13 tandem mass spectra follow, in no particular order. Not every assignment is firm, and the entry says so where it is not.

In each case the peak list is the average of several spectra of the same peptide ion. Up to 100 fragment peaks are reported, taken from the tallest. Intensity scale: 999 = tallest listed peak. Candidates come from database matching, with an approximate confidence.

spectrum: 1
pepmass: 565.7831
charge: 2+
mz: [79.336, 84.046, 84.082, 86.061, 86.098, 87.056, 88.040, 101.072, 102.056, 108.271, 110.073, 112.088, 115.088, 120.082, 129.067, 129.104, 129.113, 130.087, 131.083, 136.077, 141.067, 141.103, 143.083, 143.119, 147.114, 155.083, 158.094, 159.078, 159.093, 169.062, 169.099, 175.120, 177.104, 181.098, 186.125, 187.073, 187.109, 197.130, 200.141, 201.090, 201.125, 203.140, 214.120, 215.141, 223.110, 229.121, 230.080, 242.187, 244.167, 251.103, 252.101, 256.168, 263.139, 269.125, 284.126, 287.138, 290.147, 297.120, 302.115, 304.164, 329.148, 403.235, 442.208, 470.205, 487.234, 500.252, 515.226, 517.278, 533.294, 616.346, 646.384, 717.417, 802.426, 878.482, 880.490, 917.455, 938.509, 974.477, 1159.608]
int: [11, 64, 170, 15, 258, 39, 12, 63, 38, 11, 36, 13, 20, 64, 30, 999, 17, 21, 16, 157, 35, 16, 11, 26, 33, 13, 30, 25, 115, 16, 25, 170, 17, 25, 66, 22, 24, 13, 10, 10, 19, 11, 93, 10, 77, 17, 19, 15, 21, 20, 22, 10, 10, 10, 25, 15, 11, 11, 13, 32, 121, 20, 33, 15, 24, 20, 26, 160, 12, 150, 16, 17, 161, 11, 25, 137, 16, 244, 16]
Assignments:
* 84.046 = immonium E-H2O
* 87.056 = immonium N
* 88.040 = immonium D
* 102.056 = immonium E
* 112.088 = immonium R-NH3
* 129.104 = a1+
* 129.113 = immonium R
* 158.094 = y1-NH3+
* 159.093 = immonium W
* 175.120 = y1+
* 186.125 = a2+
* 201.125 = internal VE-CO
* 214.120 = b2+
* 229.121 = internal VE
* 287.138 = y2-NH3+
* 302.115 = internal DW
* 304.164 = y2+
* 329.148 = b3+
* 403.235 = y3+
* 487.234 = a4+
* 500.252 = y4-NH3+
* 515.226 = b4+
* 517.278 = y4+
* 616.346 = y5+
* 802.426 = y6+
* 917.455 = y7+
* 974.477 = y8+
Call: [Carbamidomethyl]-VGDWVNVER
Conf.: 0.99
Matched intensity: 63%
Protein's organism: Escherichia coli

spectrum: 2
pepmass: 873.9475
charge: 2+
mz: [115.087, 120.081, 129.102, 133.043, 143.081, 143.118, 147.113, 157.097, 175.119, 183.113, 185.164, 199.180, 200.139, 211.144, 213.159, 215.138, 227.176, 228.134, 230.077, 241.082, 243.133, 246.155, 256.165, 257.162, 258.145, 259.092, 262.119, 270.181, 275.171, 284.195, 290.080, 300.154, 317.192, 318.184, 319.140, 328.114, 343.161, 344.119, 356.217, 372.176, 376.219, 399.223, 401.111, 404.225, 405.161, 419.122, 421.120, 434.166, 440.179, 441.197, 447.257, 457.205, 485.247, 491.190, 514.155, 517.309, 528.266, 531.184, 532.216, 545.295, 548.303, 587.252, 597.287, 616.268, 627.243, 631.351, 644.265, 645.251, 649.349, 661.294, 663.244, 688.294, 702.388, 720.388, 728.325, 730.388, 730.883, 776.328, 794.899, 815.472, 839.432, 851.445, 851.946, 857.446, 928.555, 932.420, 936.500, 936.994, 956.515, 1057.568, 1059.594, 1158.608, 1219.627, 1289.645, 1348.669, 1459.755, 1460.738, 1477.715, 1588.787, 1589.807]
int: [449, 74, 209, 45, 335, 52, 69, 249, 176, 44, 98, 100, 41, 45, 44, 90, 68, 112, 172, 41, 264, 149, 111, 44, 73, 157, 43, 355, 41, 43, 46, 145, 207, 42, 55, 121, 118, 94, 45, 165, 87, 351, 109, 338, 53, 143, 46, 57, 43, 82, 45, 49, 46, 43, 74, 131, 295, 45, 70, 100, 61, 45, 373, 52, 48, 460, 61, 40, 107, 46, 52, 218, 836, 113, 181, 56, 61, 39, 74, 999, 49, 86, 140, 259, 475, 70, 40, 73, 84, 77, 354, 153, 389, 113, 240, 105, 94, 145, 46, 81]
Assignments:
* 115.087 = internal AA-CO
* 129.102 = a1+
* 133.043 = immonium C(cam)
* 143.081 = internal AA
* 157.097 = b1+
* 175.119 = y1+
* 199.180 = internal IL-CO
* 200.139 = internal NI-CO
* 215.138 = internal IE-CO
* 227.176 = internal IL
* 228.134 = internal NI
* 241.082 = internal EE-H2O
* 243.133 = internal IE
* 246.155 = y2+
* 259.092 = internal EE
* 270.181 = b2+
* 290.080 = internal EC[Carbamidomethyl]
* 317.192 = y3+
* 372.176 = internal IEE
* 399.223 = b3+
* 401.111 = internal EEC[Carbamidomethyl]-H2O
* 404.225 = y4+
* 405.161 = internal C[Carbamidomethyl]MI
* 419.122 = internal EEC[Carbamidomethyl]
* 421.120 = internal EC[Carbamidomethyl]M
* 517.309 = y5+
* 528.266 = b4+
* 631.351 = y6+
* 688.294 = b5+
* 702.388 = y7+
* 815.472 = y8+
* 928.555 = y9+
* 932.420 = b7+
* 1059.594 = y10+
* 1219.627 = y11+
* 1348.669 = y12+
* 1477.715 = y13+
Call: [Carbamyl]-LIEEC[Carbamidomethyl]MILANISAAR
Conf.: 0.99
Matched intensity: 63%
Protein's organism: Escherichia coli

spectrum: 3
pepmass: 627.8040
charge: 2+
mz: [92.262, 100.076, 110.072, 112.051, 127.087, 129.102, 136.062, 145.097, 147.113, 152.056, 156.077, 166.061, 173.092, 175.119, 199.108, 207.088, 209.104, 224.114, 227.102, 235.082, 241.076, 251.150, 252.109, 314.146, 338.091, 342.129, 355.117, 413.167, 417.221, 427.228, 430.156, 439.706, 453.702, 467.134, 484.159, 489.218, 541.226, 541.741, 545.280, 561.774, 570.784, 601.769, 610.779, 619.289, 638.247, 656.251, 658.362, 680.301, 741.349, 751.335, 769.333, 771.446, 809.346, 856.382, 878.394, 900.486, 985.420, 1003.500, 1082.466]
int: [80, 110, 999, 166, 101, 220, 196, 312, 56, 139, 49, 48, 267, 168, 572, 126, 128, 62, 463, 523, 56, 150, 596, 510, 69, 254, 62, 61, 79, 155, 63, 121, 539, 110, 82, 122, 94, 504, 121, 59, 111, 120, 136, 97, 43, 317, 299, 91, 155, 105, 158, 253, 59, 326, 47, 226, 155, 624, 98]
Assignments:
* 110.072 = immonium H
* 175.119 = y1+
* 224.114 = a2+
* 235.082 = b2-NH3+
* 252.109 = b2+
* 338.091 = b3-NH3+
* 355.117 = b3+
* 417.221 = y4+
* 467.134 = b4-NH3+
* 484.159 = b4+
* 545.280 = y5+
* 561.774 = y10-H2O++
* 570.784 = y10++
* 619.289 = p-NH3++
* 658.362 = y6+
* 771.446 = y7+
* 878.394 = b8-NH3+
* 900.486 = y8+
* 1003.500 = y9+
Call: NHCEILQGNAR
Conf.: 0.99
Matched intensity: 38%
Protein's organism: Escherichia coli

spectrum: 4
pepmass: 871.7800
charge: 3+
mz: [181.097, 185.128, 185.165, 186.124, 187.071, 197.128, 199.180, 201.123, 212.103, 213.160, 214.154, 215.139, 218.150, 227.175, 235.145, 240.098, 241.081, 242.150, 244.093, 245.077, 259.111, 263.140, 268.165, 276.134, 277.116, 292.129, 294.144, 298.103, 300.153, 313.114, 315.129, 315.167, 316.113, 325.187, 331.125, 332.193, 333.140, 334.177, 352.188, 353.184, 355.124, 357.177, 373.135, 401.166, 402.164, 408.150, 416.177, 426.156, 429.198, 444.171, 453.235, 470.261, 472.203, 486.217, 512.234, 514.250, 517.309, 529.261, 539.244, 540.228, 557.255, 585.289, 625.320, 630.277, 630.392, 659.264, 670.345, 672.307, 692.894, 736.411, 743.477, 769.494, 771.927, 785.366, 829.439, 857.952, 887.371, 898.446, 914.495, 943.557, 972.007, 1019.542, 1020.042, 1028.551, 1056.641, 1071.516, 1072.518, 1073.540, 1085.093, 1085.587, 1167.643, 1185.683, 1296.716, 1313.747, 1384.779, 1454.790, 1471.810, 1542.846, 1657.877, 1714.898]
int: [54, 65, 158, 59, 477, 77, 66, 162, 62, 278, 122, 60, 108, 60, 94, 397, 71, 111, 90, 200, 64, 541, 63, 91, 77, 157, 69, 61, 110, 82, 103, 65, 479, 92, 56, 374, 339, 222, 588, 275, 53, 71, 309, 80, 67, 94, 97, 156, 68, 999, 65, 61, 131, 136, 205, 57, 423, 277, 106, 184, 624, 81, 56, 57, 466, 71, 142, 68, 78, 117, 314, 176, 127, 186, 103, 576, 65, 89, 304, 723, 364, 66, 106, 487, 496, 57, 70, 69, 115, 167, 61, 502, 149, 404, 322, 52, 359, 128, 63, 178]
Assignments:
* 187.071 = b2+
* 201.123 = y2-NH3+
* 218.150 = y2+
* 244.093 = internal GDA
* 298.103 = b3-H2O+
* 315.167 = y3-NH3+
* 316.113 = b3+
* 331.125 = internal GDAS
* 332.193 = y3+
* 355.124 = internal DEQ-H2O
* 357.177 = internal IGDA
* 373.135 = internal DEQ
* 401.166 = internal DIGD
* 416.177 = a4+
* 444.171 = b4+
* 470.261 = internal QILD
* 486.217 = internal DEQI
* 529.261 = a5+
* 539.244 = b5-H2O+
* 540.228 = b5-NH3+
* 557.255 = b5+
* 670.345 = b6+
* 785.366 = b7+
* 898.446 = b8+
* 1020.042 = y19-H2O++
* 1085.587 = y20++
* 1296.716 = y11-H2O+
* 1454.790 = y13-H2O+
Call: ADEQILDIGDASAQELAEILK[Carboxymethyl]NAK
Conf.: 0.90
Matched intensity: 30%
Protein's organism: Escherichia coli

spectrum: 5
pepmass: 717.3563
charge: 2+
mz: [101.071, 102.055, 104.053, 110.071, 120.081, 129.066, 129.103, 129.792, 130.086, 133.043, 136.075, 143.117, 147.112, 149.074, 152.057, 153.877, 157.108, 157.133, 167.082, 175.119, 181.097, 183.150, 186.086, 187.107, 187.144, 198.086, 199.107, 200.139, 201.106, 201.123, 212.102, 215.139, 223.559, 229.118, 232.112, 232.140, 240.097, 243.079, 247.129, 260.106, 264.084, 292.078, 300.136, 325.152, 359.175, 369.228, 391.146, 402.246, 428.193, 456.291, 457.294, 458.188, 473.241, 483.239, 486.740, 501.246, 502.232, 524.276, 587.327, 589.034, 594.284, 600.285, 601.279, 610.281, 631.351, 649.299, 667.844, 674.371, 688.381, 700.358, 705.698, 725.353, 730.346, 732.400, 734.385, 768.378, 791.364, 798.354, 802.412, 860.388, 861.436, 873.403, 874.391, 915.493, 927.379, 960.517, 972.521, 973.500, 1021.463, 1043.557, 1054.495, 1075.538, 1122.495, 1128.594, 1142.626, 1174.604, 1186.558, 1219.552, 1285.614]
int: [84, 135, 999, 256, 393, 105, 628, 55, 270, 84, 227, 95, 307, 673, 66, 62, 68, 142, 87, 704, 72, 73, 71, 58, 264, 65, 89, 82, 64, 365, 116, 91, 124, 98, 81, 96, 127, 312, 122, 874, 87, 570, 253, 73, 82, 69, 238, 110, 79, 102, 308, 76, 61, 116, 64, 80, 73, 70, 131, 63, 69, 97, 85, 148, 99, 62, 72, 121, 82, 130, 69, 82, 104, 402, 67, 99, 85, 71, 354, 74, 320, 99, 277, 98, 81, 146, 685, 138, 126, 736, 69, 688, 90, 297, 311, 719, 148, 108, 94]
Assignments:
* 101.071 = immonium Q
* 102.055 = immonium E
* 104.053 = immonium M
* 157.108 = y1-H2O+
* 175.119 = y1+
* 232.112 = a2+
* 232.140 = y2+
* 243.079 = b2-NH3+
* 260.106 = b2+
* 359.175 = b3+
* 402.246 = y4+
* 631.351 = y6+
* 732.400 = y7+
* 861.436 = y8+
* 960.517 = y9+
* 1075.538 = y10+
* 1174.604 = y11+
Call: MQVS[Formyl]VETTQGLGR
Conf.: 0.99
Matched intensity: 31%
Protein's organism: Escherichia coli

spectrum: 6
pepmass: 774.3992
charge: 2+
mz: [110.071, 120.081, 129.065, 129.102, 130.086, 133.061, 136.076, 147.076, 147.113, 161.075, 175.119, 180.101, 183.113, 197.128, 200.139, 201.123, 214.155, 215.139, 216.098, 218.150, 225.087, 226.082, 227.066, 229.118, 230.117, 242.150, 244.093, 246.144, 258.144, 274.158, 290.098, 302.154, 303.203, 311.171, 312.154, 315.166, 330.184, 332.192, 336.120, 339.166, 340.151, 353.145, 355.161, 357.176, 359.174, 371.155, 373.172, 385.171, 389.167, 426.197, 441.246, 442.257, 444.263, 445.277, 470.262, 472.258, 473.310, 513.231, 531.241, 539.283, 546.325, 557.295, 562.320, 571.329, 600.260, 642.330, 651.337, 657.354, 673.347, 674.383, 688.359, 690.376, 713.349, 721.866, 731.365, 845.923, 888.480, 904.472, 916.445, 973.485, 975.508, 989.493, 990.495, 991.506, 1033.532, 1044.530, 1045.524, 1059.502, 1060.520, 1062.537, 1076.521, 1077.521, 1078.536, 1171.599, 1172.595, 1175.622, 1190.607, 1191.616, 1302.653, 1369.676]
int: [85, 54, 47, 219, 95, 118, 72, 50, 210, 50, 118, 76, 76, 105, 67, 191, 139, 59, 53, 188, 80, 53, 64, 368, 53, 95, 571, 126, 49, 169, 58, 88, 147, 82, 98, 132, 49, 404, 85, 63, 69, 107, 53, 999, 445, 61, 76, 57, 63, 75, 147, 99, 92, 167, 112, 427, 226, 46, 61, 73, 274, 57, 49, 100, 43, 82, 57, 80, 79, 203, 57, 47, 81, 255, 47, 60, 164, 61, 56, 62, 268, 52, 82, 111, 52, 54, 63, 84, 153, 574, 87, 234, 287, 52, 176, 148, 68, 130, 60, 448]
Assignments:
* 129.102 = y1-H2O+
* 130.086 = y1-NH3+
* 147.113 = y1+
* 200.139 = y2-H2O+
* 201.123 = a2+
* 218.150 = y2+
* 229.118 = b2+
* 230.117 = b2+ iso1
* 315.166 = y3-NH3+
* 332.192 = y3+
* 339.166 = b3-H2O+
* 340.151 = b3-NH3+
* 357.176 = b3+
* 445.277 = y4+
* 470.262 = b4+
* 539.283 = b5-H2O+
* 546.325 = y5+
* 557.295 = b5+
* 651.337 = y12-H2O++
* 657.354 = y6-NH3+
* 674.383 = y6+
* 888.480 = y8+
* 973.485 = y9-H2O+
* 991.506 = y9+
* 1060.520 = y10-H2O+
* 1078.536 = y10+
* 1191.616 = y11+
* 1302.653 = y12-NH3+
Call: IDQLSS[Oxidation]DVQTLNAK
Conf.: 0.99
Matched intensity: 38%
Protein's organism: Escherichia coli

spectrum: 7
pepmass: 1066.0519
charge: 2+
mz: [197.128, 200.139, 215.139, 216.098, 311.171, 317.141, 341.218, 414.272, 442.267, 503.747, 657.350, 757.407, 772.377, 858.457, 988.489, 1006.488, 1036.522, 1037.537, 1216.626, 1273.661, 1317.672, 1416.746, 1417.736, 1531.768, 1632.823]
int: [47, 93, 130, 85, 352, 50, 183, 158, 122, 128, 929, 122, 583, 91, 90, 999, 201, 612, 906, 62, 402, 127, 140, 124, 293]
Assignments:
* 197.128 = b2-H2O+
* 215.139 = b2+
* 311.171 = b3-H2O+
* 341.218 = y3+
* 414.272 = a4+
* 442.267 = b4+
* 657.350 = y5+
* 757.407 = b7+
* 858.457 = b8+
* 1417.736 = b13+
Call: ITNITDVTPIPHN[Deamidated]GC[Carbamidomethyl]RPPK
Conf.: 0.80
Lower-ranked matches: ITNITDVTPIPHNGC[Carbamidomethyl]R[Deamidated]PPK, 0.05
These differ only in where the modification sits.
Protein's organism: Escherichia coli

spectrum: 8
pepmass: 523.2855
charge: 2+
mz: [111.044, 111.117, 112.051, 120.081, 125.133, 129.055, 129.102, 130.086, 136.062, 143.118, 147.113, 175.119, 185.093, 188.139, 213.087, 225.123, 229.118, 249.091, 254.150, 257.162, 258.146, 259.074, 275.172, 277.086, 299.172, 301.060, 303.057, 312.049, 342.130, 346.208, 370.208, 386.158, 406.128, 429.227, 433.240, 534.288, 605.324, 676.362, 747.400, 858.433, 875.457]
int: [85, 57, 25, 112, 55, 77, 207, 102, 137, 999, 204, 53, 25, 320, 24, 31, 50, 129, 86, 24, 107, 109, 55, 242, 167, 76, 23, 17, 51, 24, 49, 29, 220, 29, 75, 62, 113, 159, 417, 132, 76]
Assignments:
* 129.102 = y1-H2O+
* 130.086 = y1-NH3+
* 143.118 = a1+
* 147.113 = y1+
* 257.162 = y2-H2O+
* 258.146 = y2-NH3+
* 275.172 = y2+
* 299.172 = b2+
* 346.208 = y3+
* 370.208 = b3+
* 429.227 = y9-H2O++
* 433.240 = y4+
* 534.288 = y5+
* 605.324 = y6+
* 676.362 = y7+
* 747.400 = y8+
* 858.433 = y9-NH3+
* 875.457 = y9+
Call: [Carbamidomethyl]-LQAAATSAQK
Conf.: 0.99
Matched intensity: 60%
Protein's organism: Escherichia coli

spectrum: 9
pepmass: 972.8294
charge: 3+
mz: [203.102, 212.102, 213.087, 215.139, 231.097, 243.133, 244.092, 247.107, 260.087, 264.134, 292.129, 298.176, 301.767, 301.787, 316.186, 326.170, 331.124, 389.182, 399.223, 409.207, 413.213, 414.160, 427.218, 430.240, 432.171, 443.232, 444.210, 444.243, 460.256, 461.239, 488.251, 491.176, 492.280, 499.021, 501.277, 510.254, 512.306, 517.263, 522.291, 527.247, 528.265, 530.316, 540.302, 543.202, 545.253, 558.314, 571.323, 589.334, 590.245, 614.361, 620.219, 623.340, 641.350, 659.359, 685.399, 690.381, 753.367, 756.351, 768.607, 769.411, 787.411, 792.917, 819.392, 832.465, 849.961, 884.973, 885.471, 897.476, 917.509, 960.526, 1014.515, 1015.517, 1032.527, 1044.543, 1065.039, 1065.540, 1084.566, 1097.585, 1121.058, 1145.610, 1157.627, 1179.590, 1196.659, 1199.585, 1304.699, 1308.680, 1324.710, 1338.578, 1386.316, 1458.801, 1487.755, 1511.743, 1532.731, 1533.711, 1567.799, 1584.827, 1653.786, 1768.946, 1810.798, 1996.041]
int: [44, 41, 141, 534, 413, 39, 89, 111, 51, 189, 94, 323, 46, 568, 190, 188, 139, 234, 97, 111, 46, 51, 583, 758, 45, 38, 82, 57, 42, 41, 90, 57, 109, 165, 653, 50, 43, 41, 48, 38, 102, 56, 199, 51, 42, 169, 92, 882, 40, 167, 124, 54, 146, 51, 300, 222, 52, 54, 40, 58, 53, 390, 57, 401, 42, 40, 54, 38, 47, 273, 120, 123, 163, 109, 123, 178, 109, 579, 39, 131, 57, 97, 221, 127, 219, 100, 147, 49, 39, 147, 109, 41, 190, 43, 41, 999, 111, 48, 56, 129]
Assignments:
* 203.102 = internal TE-CO
* 213.087 = internal TE-H2O
* 215.139 = b2+
* 231.097 = internal TE
* 243.133 = internal EL
* 244.092 = internal GDA
* 260.087 = internal SGD
* 264.134 = internal YQ-CO
* 292.129 = internal YQ
* 298.176 = b3-H2O+
* 316.186 = b3+
* 331.124 = internal SGDA
* 389.182 = internal PYQ
* 413.213 = y4-NH3+
* 427.218 = b4-H2O+
* 430.240 = y4+
* 460.256 = internal QFAI
* 488.251 = internal PYQV
* 501.277 = y5+
* 530.316 = a5+
* 540.302 = b5-H2O+
* 558.314 = b5+
* 614.361 = y6+
* 641.350 = b6-H2O+
* 659.359 = b6+
* 685.399 = y7+
* 753.367 = internal PYQVHQ
* 792.917 = y14++
* 832.465 = y8+
* 884.973 = y16++
* 885.471 = y16++ iso1
* 960.526 = y9+
* 1014.515 = y19++
* 1065.039 = y20++
* 1065.540 = y20++ iso1
* 1097.585 = y10+
* 1121.058 = y21-NH3++
* 1196.659 = y11+
* 1324.710 = y12+
* 1567.799 = y14-NH3+
* 1584.827 = y14+
* 1768.946 = y16+
Call: TLTELTQ[Deamidated]TSGDALPYQVHQFAIAPASR
Conf.: 0.99
Matched intensity: 60%
Protein's organism: Escherichia coli

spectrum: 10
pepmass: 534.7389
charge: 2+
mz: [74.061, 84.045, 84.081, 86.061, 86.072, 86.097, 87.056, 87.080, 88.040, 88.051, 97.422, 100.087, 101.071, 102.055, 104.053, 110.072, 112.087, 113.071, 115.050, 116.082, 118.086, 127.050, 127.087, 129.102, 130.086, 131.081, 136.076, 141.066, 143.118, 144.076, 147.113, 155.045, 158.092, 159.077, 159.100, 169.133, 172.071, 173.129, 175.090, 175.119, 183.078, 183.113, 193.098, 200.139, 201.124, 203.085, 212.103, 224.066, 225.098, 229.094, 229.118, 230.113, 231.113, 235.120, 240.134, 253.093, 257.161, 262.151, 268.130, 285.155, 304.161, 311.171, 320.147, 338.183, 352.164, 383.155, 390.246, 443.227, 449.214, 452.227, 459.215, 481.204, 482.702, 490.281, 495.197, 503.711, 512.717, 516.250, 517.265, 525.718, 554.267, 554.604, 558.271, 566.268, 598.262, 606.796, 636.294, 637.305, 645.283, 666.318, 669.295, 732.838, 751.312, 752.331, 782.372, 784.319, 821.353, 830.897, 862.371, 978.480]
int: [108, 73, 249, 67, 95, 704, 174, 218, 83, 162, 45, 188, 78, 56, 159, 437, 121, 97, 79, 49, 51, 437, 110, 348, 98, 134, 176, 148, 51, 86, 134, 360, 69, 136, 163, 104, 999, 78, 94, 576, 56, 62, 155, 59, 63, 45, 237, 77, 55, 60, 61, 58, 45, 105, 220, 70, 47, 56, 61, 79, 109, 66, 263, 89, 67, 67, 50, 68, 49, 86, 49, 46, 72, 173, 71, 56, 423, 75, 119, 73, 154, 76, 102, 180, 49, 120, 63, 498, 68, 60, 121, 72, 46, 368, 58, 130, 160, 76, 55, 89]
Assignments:
* 86.097 = immonium L/I
* 87.056 = immonium N
* 88.040 = immonium D
* 112.087 = immonium R-NH3
* 136.076 = immonium Y
* 144.076 = a2+
* 155.045 = b2-NH3+
* 158.092 = y1-NH3+
* 172.071 = b2+
* 175.119 = y1+
* 338.183 = y2+
* 452.227 = y3+
* 566.268 = y4+
* 637.305 = y5+
* 752.331 = y6+
Call: GNL[Dioxidation]DANNYR
Conf.: 0.75
Lower-ranked matches: GNI[Dioxidation]DANNYR, 0.20

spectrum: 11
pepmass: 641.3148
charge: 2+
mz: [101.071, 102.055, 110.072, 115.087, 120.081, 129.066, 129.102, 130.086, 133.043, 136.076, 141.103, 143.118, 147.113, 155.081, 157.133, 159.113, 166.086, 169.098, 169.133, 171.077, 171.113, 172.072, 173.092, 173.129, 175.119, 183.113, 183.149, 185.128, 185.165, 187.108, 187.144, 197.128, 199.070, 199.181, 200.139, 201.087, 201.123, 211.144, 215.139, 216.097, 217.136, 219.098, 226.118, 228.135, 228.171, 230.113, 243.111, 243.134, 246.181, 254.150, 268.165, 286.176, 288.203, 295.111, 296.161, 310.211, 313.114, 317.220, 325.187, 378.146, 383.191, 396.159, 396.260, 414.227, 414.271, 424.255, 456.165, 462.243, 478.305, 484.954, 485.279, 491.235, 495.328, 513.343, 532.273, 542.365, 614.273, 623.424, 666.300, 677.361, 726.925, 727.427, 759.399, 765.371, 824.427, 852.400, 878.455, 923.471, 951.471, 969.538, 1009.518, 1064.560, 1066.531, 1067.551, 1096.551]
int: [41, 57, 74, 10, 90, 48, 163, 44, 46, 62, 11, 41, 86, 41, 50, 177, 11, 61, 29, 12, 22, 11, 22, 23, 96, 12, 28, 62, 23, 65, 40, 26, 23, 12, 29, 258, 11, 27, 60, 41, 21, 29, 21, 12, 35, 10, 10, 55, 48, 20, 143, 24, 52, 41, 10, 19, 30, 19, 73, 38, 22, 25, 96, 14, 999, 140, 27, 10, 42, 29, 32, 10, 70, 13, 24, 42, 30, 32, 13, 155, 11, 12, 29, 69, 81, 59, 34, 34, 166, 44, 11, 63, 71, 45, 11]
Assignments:
* 101.071 = immonium Q
* 102.055 = immonium E
* 120.081 = immonium F
* 136.076 = immonium Y
* 175.119 = y1+
* 199.070 = b2-NH3+
* 216.097 = b2+
* 288.203 = y2+
* 313.114 = b4-NH3+
* 677.361 = y5+
* 824.427 = y6+
* 1009.518 = y8+
* 1066.531 = y9+
* 1067.551 = y9+ iso1
Call: TNGGQFPYELR
Conf.: 0.90
Matched intensity: 16%
Protein's organism: Escherichia coli

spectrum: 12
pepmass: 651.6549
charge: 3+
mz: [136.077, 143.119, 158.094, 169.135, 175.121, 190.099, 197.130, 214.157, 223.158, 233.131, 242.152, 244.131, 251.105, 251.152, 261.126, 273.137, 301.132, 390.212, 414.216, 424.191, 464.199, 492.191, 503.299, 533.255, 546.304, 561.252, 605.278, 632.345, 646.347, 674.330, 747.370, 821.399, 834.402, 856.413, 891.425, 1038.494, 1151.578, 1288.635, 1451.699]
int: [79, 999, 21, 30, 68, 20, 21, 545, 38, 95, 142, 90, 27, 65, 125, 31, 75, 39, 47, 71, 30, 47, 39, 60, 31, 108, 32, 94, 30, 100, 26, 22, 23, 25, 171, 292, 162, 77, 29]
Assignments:
* 136.077 = immonium Y
* 143.119 = a1+
* 158.094 = y1-NH3+
* 175.121 = y1+
* 214.157 = a2+
* 223.158 = internal HL-CO
* 233.131 = internal PY-CO
* 242.152 = b2+
* 251.152 = internal HL
* 261.126 = internal PY
* 273.137 = internal YH-CO
* 301.132 = internal YH
* 390.212 = y3+
* 414.216 = internal YHL
* 424.191 = internal PYY
* 464.199 = internal YYH
* 503.299 = y4+
* 561.252 = internal PYYH
* 632.345 = y5+
* 674.330 = internal PYYHL
* 747.370 = y6+
* 821.399 = internal PYYHLF
* 834.402 = y7+
* 856.413 = y14++
* 891.425 = y8+
* 1038.494 = y9+
* 1151.578 = y10+
* 1288.635 = y11+
* 1451.699 = y12+
Call: [Carbamidomethyl]-IAPYYHLFGSDELSQR
Conf.: 0.99
Matched intensity: 90%
Protein's organism: Escherichia coli

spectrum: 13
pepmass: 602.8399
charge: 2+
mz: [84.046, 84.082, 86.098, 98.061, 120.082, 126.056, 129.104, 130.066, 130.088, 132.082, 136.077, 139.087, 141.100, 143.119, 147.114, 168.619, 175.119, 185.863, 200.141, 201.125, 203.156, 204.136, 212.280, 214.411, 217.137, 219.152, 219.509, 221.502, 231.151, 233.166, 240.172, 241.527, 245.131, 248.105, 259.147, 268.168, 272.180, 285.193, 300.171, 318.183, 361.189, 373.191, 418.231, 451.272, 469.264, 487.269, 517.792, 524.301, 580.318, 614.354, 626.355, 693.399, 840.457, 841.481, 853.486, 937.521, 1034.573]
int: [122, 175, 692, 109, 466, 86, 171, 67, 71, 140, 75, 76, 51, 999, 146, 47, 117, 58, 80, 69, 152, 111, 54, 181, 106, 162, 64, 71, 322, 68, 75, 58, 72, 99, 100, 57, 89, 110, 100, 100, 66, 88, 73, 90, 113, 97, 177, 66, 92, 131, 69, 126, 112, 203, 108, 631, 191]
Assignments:
* 84.046 = immonium E-H2O
* 86.098 = immonium L/I
* 120.082 = immonium F
* 136.077 = immonium Y
* 143.119 = a1+
* 175.119 = y1+
* 217.137 = internal PF-CO
* 240.172 = a2+
* 245.131 = internal PF
* 268.168 = b2+
* 451.272 = y3+
* 469.264 = y7++
* 517.792 = y8++
* 580.318 = y4+
* 693.399 = y5+
* 840.457 = y6+
* 937.521 = y7+
* 1034.573 = y8+
Call: [Carbamidomethyl]-LPPFIEIYR
Conf.: 0.99
Matched intensity: 51%
Protein's organism: Escherichia coli

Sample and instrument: This sample is of Escherichia coli origin. Ions fragmented via HCD.